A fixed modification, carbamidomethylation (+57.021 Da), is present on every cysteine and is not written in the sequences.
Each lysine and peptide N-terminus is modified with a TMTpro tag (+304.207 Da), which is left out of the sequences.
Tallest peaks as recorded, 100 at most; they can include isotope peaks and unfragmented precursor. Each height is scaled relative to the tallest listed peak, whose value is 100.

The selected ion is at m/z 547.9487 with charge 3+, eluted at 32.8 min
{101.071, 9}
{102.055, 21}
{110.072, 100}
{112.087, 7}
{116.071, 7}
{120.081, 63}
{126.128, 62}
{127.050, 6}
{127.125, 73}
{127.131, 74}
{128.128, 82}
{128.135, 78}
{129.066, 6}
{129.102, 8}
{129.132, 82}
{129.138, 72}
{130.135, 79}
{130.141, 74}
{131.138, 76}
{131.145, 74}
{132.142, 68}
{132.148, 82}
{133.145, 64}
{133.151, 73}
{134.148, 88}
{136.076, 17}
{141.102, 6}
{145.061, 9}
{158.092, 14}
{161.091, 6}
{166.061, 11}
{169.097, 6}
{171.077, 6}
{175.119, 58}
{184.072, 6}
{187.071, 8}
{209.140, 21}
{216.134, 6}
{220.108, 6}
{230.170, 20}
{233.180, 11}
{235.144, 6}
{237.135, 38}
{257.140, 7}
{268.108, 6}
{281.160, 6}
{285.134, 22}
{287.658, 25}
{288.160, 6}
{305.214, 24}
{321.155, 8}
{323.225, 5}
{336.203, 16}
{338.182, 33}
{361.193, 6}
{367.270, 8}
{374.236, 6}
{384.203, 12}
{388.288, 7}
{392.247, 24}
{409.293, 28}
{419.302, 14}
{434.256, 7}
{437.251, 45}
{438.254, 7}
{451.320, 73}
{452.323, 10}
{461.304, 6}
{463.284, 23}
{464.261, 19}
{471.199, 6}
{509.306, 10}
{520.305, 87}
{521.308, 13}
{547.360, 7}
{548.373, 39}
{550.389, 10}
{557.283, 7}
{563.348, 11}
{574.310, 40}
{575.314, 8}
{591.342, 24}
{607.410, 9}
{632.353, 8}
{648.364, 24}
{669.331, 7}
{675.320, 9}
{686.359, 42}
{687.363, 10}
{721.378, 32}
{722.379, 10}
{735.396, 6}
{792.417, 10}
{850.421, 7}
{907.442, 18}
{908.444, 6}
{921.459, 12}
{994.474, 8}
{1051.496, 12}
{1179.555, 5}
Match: SAGAGSGEFHVYR
Probability: 99%
Mods: only the fixed ones; Calculated mass: 1640.8232 Da; Error: +0.7 ppm; Explained intensity: 82%; Source protein: PRKR-interacting protein 1 (PRKRIP1, Q9H875); Species: Homo sapiens; Observed mass: 1640.824 Da; Peptide ends: one end was not made by the enzyme; Residues whose order the peaks leave open: none
Peak labels:
* 101.071 = internal-AG-CO
* 102.055 = immonium E
* 110.072 = immonium H
* 112.087 = immonium R-NH3
* 120.081 = immonium F
* 126.128 = reporter ion
* 127.050 = internal-GS-H2O
* 127.125 = reporter ion
* 127.131 = reporter ion
* 128.128 = reporter ion
* 128.135 = reporter ion
* 129.066 = internal-AG
* 129.132 = reporter ion
* 129.138 = reporter ion
* 130.135 = reporter ion
* 130.141 = reporter ion
* 131.138 = reporter ion
* 131.145 = reporter ion
* 132.142 = reporter ion
* 132.148 = reporter ion
* 133.145 = reporter ion
* 133.151 = reporter ion
* 134.148 = reporter ion
* 136.076 = immonium Y
* 145.061 = internal-GS
* 158.092 = y1-NH3
* 175.119 = y1
* 187.071 = internal-GE
* 209.140 = internal-HV-CO
* 237.135 = internal-HV
* 257.140 = internal-FH-CO
* 285.134 = internal-FH
* 287.658 = y4²⁺
* 288.160 = y4²⁺ M+1
* 305.214 = whole tag
* 321.155 = y2-NH3
* 338.182 = y2
* 361.193 = y5²⁺
* 384.203 = internal-FHV
* 392.247 = b1
* 437.251 = y3
* 438.254 = y3 M+1
* 463.284 = b2
* 471.199 = internal-GEFH
* 520.305 = b3
* 521.308 = b3 M+1
* 557.283 = y4-NH3
* 563.348 = a4
* 574.310 = y4
* 575.314 = y4 M+1
* 591.342 = b4
* 648.364 = b5
* 721.378 = y5
* 722.379 = y5 M+1
* 735.396 = b6
* 792.417 = b7
* 850.421 = y6
* 907.442 = y7
* 908.444 = y7 M+1
* 921.459 = b8
* 994.474 = y8
* 1051.496 = y9
* 1179.555 = y11

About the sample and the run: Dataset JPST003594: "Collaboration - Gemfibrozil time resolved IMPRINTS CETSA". Material from Homo sapiens was analysed. Conditions of this sample: strain: PC3; fraction: 5. Peptides were generated by digestion with trypsin. Precursors were fragmented using HCD; instrument: Q Exactive.